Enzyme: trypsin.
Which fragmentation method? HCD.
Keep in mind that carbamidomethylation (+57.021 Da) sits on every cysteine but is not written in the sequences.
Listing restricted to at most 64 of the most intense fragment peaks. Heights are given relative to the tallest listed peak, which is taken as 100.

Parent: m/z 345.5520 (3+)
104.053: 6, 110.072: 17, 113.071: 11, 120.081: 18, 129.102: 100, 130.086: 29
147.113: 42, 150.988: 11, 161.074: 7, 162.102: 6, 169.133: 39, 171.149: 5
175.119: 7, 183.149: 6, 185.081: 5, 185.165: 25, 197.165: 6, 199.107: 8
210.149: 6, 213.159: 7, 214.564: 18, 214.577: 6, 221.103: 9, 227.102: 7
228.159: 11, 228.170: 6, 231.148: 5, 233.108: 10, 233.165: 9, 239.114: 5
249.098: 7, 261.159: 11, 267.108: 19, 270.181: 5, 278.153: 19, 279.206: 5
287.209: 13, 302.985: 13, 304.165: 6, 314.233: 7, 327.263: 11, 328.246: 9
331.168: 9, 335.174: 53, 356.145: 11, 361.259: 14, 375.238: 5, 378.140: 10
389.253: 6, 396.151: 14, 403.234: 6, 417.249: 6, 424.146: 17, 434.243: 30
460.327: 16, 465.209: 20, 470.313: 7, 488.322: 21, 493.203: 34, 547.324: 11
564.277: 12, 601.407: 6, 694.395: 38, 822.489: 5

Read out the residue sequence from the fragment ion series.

The precursor at m/z 345.5520 with charge 3+ has a neutral mass of 1033.634 Da.

From the C-terminus, the y series, with water plus one proton (19.018) as its origin:
y1 147.113: +128.095 = K
y2 278.153: +131.040 = M
y3 335.174: +57.021 = G
y4 434.243: +99.069 = V
y5 547.324: +113.081 = L/I
y6 694.395: +147.071 = F
y7 822.489: +128.094 = K
Subtract the last y ion from the whole peptide (MH+): 212.15 = possibly L/I + V (order not shown)

b series read N-terminus first; origin at a proton (1.007):
b2 213.159: +212.152 = possibly L/I + V (order not shown)
b4 488.322: +275.163 = possibly F + K (order not shown)
b5 601.407: +113.085 = L/I

What the steps support is {212.152}KFLVGMK; they leave the rest open. Mass does not tell L from I, so L stands for either.

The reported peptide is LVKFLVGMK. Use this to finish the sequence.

LV weighs 212.152, for the gap of 212.152.
Peptide mass: 1033.636 Da (calculated).

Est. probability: 0.99
Annotation: 129.10 = y1-H2O, 335.17 = y3, 147.11 = y1, 694.40 = y6, 434.24 = y4, 130.09 = y1-NH3, 185.17 = a2, 488.32 = b4, 278.15 = y2, 120.08 = Imm-F, 460.33 = a4, 547.32 = y5, 470.31 = b4-H2O, 213.16 = b2, 601.41 = b5, 104.05 = Imm-M, 389.25 = internal KFL, 403.23 = y7-NH3++, 417.25 = internal FLVG, 270.18 = internal LVG, 375.24 = internal VKF, 822.49 = y7